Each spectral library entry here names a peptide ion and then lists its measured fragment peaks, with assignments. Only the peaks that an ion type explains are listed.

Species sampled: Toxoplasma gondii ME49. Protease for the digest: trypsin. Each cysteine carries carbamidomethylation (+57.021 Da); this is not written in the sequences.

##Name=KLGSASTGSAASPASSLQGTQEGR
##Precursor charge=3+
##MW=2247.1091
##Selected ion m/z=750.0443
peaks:
775.37; 100 [y7]
647.31; 96 [y6]
1018.52; 92 [b12]
615.81; 53 [y12++]
1230.61; 50 [y12]
931.49; 47 [b11]
1062.52; 43 [y10]
975.49; 34 [y9]
860.45; 33 [b10]
888.45; 29 [y8]
1186.61; 27 [b14]
758.34; 25 [y7-NH3]
606.80; 24 [y12-H2O++]
500.75; 22 [b12-H2O++]
1000.51; 21 [b12-H2O]
593.81; 21 [b14++]
361.18; 18 [y3]
388.19; 18 [y7++]
590.29; 17 [y5]
549.28; 16 [b13-H2O++]
232.14; 15 [y2]
584.30; 15 [internal PASSLQ]
421.72; 15 [b10-H2O++]
444.73; 15 [y8++]
238.12; 14 [internal ASP-H2O]
175.12; 14 [y1]
789.41; 13 [b9]
509.76; 12 [b12++]
757.36; 12 [y7-H2O]
1133.56; 11 [y11]
256.13; 10 [internal ASP]
489.24; 10 [y4]
430.73; 10 [b10++]
558.29; 10 [b13++]
169.10; 9 [internal PA]
744.04; 9 [precursor-H2O+++]
1473.75; 9 [b17]
END
Probability correct: 0.99

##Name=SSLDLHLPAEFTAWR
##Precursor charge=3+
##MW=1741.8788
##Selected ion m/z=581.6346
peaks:
977.48; 100 [y8]
533.28; 68 [y4]
680.35; 53 [y5]
766.41; 29 [b7]
479.26; 27 [internal LDLH]
432.23; 23 [y3]
366.18; 19 [internal DLH]
934.50; 18 [b9]
809.39; 18 [y6]
1063.54; 17 [b10]
1090.57; 17 [y9]
175.07; 16 [b2]
147.08; 15 [a2]
880.43; 14 [y7]
159.09; 13 [imm(W)]
251.15; 12 [internal LH]
614.32; 12 [y10++]
738.41; 11 [a7]
670.86; 11 [y11++]
183.15; 11 [internal LP-CO]
784.91; 10 [y13++]
489.25; 10 [y8++]
175.12; 8 [y1]
361.20; 8 [y2]
653.33; 8 [b6]
364.23; 8 [internal LHL]
776.41; 7 [y13-NH3++]
211.14; 7 [internal LP]
249.12; 7 [internal FT]
828.43; 6 [y14++]
516.26; 6 [b5]
END
Probability correct: 0.99

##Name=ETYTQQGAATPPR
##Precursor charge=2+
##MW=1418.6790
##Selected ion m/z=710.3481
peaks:
369.23; 100 [y3]
669.37; 70 [y7]
797.43; 67 [y8]
1026.53; 56 [y10]
175.12; 29 [y1]
1009.51; 26 [y10-NH3]
477.20; 25 [b4-H2O]
376.15; 24 [b3-H2O]
925.48; 23 [y9]
1189.60; 20 [y11]
780.40; 17 [y8-NH3]
651.35; 16 [y7-H2O]
203.10; 15 [a2]
END
Probability correct: 0.99

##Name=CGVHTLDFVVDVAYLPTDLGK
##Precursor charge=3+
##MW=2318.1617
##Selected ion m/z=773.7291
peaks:
630.34; 100 [y6]
622.29; 73 [b11++]
930.41; 65 [b8]
906.49; 63 [y8]
1029.48; 44 [b9]
515.25; 43 [b9++]
977.53; 43 [y9]
1243.58; 28 [b11]
743.43; 28 [y7]
1191.62; 21 [y11]
1076.59; 12 [y10]
707.35; 11 [b13++]
668.32; 11 [b6]
204.13; 11 [y2]
993.51; 10 [y18-NH3++]
427.22; 9 [internal LPTD]
783.34; 9 [b7]
1413.69; 9 [b13]
END
Probability correct: 0.99

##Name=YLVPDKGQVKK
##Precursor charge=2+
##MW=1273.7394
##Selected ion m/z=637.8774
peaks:
899.53; 100 [y8]
277.15; 76 [b2]
249.16; 31 [a2]
450.27; 26 [y8++]
499.80; 26 [y9++]
998.60; 13 [y9]
376.22; 10 [b3]
625.33; 8 [internal PDKGQV]
687.45; 8 [y6]
147.11; 6 [y1]
559.36; 6 [y5]
1000.55; 5 [b9]
802.48; 5 [y7]
441.26; 4 [y8-H2O++]
341.18; 3 [internal PDK]
881.52; 3 [y8-H2O]
556.34; 3 [y10++]
1128.65; 3 [b10]
275.21; 3 [y2]
901.47; 2 [b8]
629.36; 2 [precursor-NH3++]
588.30; 2 [b5]
882.51; 2 [y8-NH3]
344.23; 1 [y6++]
628.87; 1 [precursor-H2O++]
490.80; 1 [y9-H2O++]
526.26; 1 [internal PDKGQ]
END
Probability correct: 0.99